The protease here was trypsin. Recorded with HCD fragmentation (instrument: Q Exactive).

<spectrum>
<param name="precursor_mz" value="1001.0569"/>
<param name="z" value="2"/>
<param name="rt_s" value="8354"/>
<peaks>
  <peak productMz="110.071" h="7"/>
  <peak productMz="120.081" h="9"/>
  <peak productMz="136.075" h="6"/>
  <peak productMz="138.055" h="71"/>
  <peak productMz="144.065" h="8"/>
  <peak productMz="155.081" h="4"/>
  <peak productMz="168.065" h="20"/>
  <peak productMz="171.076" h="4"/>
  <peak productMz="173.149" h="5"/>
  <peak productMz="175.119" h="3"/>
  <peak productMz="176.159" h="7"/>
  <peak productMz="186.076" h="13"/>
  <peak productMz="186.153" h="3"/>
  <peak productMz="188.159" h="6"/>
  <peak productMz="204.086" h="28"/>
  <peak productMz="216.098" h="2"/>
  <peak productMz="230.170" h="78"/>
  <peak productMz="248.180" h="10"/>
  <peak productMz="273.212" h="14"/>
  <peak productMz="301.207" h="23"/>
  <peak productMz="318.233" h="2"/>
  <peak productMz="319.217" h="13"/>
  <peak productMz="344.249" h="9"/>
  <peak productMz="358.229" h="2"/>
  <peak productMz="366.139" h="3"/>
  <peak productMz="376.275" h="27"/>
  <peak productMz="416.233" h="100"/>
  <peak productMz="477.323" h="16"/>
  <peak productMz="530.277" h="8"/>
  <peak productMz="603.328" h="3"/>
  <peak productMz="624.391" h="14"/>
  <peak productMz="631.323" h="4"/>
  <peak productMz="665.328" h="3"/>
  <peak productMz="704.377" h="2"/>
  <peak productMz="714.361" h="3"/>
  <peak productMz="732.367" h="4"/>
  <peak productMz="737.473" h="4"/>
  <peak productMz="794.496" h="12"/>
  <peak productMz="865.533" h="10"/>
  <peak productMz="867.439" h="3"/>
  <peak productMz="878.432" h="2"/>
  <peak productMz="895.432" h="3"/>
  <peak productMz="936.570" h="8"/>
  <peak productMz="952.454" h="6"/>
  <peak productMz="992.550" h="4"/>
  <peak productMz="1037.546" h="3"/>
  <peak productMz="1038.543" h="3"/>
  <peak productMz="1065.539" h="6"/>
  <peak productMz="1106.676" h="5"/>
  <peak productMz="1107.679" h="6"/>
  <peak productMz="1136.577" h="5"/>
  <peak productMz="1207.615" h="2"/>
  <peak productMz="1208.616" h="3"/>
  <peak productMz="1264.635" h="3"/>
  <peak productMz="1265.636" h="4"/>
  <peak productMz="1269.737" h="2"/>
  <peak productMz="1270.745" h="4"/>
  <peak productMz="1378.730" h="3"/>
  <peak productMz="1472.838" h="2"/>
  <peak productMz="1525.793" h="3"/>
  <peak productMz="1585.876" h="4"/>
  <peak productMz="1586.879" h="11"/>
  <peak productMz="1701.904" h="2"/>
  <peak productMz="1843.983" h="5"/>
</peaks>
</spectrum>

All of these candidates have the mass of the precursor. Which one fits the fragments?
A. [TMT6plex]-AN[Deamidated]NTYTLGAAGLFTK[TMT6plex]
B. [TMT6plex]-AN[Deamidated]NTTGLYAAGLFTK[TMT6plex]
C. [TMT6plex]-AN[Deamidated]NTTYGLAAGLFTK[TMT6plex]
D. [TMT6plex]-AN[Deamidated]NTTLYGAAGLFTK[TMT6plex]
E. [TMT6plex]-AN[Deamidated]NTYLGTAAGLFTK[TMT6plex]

Option C. Matched b and y ions: 18 for A, 18 for B, 21 for C, 18 for D and 16 for E.

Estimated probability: 0.99
Peaks accounted for: 120.081 (imm. F) | 136.075 (imm. Y) | 216.098 (internal NT) | 230.170 (cleaved tag) | 273.212 (a1) | 301.207 (b1) | 376.275 (y1) | 416.233 (b2) | 477.323 (y2) | 530.277 (b3) | 603.328 (a4) | 624.391 (y3) | 631.323 (b4) | 704.377 (a5) | 714.361 (b5-H2O) | 732.367 (b5) | 737.473 (y4) | 794.496 (y5) | 865.533 (y6) | 867.439 (a6) | 895.432 (b6) | 936.570 (y7) | 952.454 (b7) | 992.550 (precursor-NH3^2) | 1037.546 (a8) | 1038.543 (a8+i) | 1065.539 (b8) | 1106.676 (y9) | 1107.679 (y9+i) | 1136.577 (b9) | 1207.615 (b10) | 1208.616 (b10+i) | 1264.635 (b11) | 1265.636 (b11+i) | 1269.737 (y10) | 1585.876 (y13)